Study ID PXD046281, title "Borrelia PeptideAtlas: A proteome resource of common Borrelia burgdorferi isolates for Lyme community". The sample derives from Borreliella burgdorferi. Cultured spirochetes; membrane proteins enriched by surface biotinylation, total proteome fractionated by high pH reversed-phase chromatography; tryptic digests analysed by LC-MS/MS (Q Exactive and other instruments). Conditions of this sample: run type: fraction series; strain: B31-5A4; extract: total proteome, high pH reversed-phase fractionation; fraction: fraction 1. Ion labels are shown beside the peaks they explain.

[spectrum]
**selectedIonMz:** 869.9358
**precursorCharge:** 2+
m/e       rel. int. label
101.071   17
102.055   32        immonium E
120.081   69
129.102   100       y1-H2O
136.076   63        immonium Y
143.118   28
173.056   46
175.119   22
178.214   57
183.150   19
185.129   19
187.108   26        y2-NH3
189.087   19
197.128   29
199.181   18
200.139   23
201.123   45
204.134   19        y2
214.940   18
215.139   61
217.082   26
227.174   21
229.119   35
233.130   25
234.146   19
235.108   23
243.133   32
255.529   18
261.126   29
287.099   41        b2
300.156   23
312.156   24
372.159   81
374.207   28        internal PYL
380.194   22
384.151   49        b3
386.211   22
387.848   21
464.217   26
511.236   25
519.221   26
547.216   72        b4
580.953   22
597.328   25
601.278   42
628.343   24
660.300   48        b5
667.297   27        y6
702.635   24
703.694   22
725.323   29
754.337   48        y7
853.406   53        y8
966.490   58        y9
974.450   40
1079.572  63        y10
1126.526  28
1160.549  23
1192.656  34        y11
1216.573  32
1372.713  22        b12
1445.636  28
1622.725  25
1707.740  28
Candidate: [+42.0106]-EN[+0.9840]PYLLIVSENGYGK
Estimated probability: 0.90
Modifications: acetylation on the N-terminus and deamidation on N2; Molecular formula: C79H119N17O27; Bond coverage: 10 of 14; Observed mass: 1737.857 Da; Order not fixed by the main ion series: E1-N2, E10-G12, G14-K15